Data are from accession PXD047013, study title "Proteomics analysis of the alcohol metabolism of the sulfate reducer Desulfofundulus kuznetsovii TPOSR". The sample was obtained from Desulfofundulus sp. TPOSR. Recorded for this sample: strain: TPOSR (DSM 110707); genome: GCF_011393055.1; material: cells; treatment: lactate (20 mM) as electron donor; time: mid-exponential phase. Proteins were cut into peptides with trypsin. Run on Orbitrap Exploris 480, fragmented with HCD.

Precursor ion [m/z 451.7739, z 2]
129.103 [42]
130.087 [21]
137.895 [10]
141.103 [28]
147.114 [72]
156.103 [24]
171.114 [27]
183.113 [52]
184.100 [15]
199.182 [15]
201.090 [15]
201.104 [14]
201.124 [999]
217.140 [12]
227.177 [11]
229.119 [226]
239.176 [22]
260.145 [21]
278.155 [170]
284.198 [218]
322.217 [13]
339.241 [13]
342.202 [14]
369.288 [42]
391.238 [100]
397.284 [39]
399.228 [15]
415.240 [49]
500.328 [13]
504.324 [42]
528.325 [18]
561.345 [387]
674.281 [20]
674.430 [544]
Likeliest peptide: DLLGLLMK - 99%
Chemical formula: C41H75N9O11S | Calculated mass: 901.5307 Da | Mass error: +2.8 ppm | Explained intensity: 91% | Cleavages seen: 6 of 7 | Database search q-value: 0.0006 | Observed mass: 901.533 Da | Order taken from the database: D1-L2
Peak labels:
| m/z | ion |
|---|---|
| 129.103 | y1-18 |
| 130.087 | y1-17 |
| 147.114 | y1 |
| 171.114 | LG internal |
| 199.182 | LL-28 internal |
| 201.124 | a2 |
| 227.177 | LL internal |
| 229.119 | b2 |
| 260.145 | y2-18 |
| 278.155 | y2 |
| 284.198 | LLG internal |
| 342.202 | b3 |
| 391.238 | y3 |
| 397.284 | LLGL internal |
| 399.228 | b4 |
| 415.240 | GLLM internal |
| 504.324 | y4 |
| 561.345 | y5 |
| 674.430 | y6 |